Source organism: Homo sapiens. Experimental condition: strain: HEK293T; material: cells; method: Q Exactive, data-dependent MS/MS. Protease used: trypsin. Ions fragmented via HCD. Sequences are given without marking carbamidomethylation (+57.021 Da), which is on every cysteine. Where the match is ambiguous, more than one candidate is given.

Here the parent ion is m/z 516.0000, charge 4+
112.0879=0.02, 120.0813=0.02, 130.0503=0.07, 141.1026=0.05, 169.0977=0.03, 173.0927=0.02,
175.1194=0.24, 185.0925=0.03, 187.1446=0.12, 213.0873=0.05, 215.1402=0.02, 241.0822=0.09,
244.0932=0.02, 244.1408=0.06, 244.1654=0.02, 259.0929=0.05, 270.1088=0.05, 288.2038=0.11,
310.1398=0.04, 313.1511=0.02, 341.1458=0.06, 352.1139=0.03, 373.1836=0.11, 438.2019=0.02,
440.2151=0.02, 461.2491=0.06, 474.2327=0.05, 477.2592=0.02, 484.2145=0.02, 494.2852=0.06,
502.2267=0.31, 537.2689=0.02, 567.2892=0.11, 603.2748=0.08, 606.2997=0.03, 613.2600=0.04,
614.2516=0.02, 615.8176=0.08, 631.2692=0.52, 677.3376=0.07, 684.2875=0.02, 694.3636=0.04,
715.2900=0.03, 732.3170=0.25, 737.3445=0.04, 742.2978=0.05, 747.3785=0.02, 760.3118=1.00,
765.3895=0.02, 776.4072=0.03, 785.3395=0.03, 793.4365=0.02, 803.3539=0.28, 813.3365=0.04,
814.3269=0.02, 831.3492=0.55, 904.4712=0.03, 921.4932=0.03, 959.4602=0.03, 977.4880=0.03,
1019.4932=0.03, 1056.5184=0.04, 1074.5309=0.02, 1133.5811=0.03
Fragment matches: 175.12 y_1 +R, 494.29 y_3 +YR, 694.36 y_5 +AE, 793.44 y_6 +V, 921.49 y_8 +GA, 461.25 y_8++, 1133.58 y_10 +PD, 567.29 y_10++, 615.82 y_11++ +P, 244.14 b_2 +RS, 373.18 b_3 +E, 502.23 b_4 +E, 631.27 b_5 +E, 760.31 b_6 +E, 831.35 b_7 +A, 477.26 y_3-NH3, 606.30 y_4-NH3, 677.34 y_5-NH3, 776.41 y_6-NH3, 904.47 y_8-NH3, 1019.49 y_9-NH3, 484.21 b_4-H2O, 613.26 b_5-H2O, 742.30 b_6-H2O, 813.34 b_7-H2O, 814.33 b_7-NH3, 474.23 a_4, 603.27 a_5, 732.32 a_6, 803.35 a_7, 141.10 internal AP-CO, 169.10 internal AP, 185.09 internal PD-CO, 213.09 internal PD, 241.08 internal EE-H2O, 244.09 internal DGA, 259.09 internal EE, 270.11 internal PDG, 310.14 internal PPD, 341.15 internal PDGA, 438.20 internal PPDGA, 440.22 internal PDGAV, 537.27 internal PPDGAV, 112.09 Imm-R-NH3
Peptide call: RSEEEEAPPDGAVAEYRR
Confidence: confident
Molecular formula: C85H133N27O33; Explained intensity: 86%